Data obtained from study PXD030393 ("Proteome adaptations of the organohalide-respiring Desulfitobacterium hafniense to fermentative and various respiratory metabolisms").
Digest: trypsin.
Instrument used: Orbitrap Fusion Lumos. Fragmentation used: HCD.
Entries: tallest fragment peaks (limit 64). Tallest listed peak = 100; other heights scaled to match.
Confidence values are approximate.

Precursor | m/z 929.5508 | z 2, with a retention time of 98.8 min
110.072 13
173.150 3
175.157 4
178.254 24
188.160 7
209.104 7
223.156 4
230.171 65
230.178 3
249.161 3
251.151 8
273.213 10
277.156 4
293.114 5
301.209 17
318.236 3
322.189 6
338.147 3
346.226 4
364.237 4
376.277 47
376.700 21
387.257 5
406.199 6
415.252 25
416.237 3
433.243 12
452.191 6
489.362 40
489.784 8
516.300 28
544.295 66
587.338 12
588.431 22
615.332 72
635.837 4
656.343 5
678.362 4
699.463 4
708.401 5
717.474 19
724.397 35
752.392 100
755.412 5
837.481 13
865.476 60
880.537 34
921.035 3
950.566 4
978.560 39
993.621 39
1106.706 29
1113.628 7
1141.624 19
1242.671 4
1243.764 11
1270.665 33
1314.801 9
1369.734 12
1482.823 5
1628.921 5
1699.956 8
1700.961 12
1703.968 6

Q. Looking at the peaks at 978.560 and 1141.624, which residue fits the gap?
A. The spacing comes out at 163.064. That corresponds to tyrosine (Y), residue mass 163.063.

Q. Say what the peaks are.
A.
- 376.28: y1 +K[+229.1629]
- 489.36: y2 +L
- 588.43: y3 +V
- 717.47: y4 +E
- 880.54: y5 +Y
- 993.62: y6 +L
- 1106.71: y7 +L
- 1243.76: y8 +H
- 1314.80: y9 +A
- 301.21: b1 +[+229.1629]-A
- 415.25: b2 +N
- 544.30: b3 +E
- 615.33: b4 +A
- 752.39: b5 +H
- 865.48: b6 +L
- 433.24: b6++
- 978.56: b7 +L
- 489.78: b7++
- 1141.62: b8 +Y
- 1270.67: b9 +E
- 635.84: b9++
- 1369.73: b10 +V
- 1482.82: b11 +L
- 699.46: y4-H2O
- 273.21: a1
- 387.26: a2
- 516.30: a3
- 587.34: a4
- 724.40: a5
- 837.48: a6
- 950.57: a7
- 1113.63: a8
- 1242.67: a9
- 921.04: p-NH3++
- 209.10: int. AH
- 223.16: int. HL-CO
- 249.16: int. LY-CO
- 251.15: int. HL
- 277.16: int. LY
- 293.11: int. YE
- 322.19: int. AHL
- 338.15: int. EAH
- 364.24: int. HLL
- 406.20: int. LYE
- 452.19: int. NEAH
- 110.07: immonium H
- 230.17: whole tag

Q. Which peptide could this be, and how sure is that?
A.
- [+229.1629]-ANEAHLLYEVLK[+229.1629] (prob. 0.99)

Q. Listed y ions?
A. y1, y2, y3, y4, y5, y6, y7, y8 and y9.

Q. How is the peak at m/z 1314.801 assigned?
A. What appears at m/z 1314.801 is y9, namely the last 9 residues (AHLLYEVLK), charge 1+.